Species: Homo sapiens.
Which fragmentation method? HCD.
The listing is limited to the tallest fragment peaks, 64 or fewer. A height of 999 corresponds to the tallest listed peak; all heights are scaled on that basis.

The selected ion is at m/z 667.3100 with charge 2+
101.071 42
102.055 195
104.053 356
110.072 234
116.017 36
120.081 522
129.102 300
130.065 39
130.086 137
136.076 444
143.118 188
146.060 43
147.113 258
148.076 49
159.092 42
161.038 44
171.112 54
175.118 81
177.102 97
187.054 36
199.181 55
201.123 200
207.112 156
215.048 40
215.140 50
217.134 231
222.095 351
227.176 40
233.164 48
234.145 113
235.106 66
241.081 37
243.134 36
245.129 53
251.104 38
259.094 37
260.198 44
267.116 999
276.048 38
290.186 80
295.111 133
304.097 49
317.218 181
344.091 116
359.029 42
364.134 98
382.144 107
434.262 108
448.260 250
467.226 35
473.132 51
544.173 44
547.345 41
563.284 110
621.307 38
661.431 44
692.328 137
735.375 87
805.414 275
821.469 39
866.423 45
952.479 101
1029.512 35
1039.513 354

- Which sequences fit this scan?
  MYSFLEDMGLK
Confidence: 99%

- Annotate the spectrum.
  E immonium 102.055
M immonium 104.053
F immonium 120.081
y1-H2O 129.102
y1-NH3 130.086
Y immonium 136.076
int(GL-CO) 143.118
y1 147.113
int(GL) 171.112
int(SF-CO) 207.112
int(LE-CO) 215.140
int(SF) 235.106
int(LE) 243.134
int(YS) 251.104
y2 260.198
a2 267.116
b2 295.111
int(DMG) 304.097
y3 317.218
b3-H2O 364.134
b3 382.144
y4 448.260
y5 563.284
y6 692.328
y7 805.414
y8 952.479
y9 1039.513